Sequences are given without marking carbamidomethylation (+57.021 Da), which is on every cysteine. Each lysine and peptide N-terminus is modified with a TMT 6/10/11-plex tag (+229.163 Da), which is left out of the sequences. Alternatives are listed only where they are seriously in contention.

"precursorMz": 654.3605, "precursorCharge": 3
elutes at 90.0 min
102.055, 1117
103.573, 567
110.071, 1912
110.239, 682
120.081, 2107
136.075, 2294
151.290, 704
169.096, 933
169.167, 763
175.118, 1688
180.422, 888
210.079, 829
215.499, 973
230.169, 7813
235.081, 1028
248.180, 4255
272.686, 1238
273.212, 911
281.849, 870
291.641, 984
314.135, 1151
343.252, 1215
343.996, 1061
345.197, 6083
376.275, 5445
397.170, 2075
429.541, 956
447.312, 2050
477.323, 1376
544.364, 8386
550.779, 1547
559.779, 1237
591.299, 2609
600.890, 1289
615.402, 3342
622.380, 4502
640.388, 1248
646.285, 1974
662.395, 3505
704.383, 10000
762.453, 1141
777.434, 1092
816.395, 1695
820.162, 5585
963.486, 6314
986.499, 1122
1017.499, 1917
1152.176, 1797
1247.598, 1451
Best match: DM[+15.9949]VLPTDTEVAPAK
Posterior probability: 99%
Mods: oxidation on M2
Theoretical neutral mass: 1960.0593 Da
Mass error: +0.2 ppm
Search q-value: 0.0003
Protein: Microtubule-associated protein (MAP4, A0ABI8AQJ9)
Residues: 336-349
Protein's organism: Felis catus
Order not shown by the fragments: M2-V3, P5-E9
Labelled peaks: 102.06 Imm-E; 230.17 whole tag; 272.69 y3(2+); 314.14 internal PTD; 345.20 b1; 376.28 y1; 447.31 y2; 544.36 y3; 591.30 b3; 615.40 y4; 640.39 b4-CH4SO; 704.38 b4; 1247.60 b9

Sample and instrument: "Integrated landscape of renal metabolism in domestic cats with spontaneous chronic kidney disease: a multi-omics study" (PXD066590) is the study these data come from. Species of origin: Felis catus. The sample: material: kidney cortex. Digestion enzyme: trypsin. Instrument for these spectra: Orbitrap Fusion Lumos.